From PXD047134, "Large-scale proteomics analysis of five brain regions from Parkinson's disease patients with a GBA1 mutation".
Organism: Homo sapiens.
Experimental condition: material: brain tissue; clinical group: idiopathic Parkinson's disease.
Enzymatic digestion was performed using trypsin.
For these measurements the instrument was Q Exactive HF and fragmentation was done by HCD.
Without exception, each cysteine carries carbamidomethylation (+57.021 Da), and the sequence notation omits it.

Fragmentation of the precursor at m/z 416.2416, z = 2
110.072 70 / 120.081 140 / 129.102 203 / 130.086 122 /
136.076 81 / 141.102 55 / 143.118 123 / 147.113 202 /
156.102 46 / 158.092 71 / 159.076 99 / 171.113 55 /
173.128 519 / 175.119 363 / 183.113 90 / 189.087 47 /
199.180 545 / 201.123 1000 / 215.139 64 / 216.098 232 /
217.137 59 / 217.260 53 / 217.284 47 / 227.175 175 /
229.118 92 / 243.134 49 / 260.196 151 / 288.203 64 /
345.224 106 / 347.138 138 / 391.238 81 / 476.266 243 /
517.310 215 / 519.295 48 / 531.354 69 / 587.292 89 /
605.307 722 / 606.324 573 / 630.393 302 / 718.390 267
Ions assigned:
158.092 y1-NH3
175.119 y1
199.180 a2
227.175 b2
288.203 y2
345.224 y3
476.266 y4
587.292 y5-H2O
605.307 y5
718.390 y6
Hits:
* LLEMGLR	confident, 99%
Mods: none
Chemical formula: C36H66N10O10S
Share of listed intensity explained: 34%
Backbone bonds with an ion: 6 of 6
Precursor neutral mass: 830.469 Da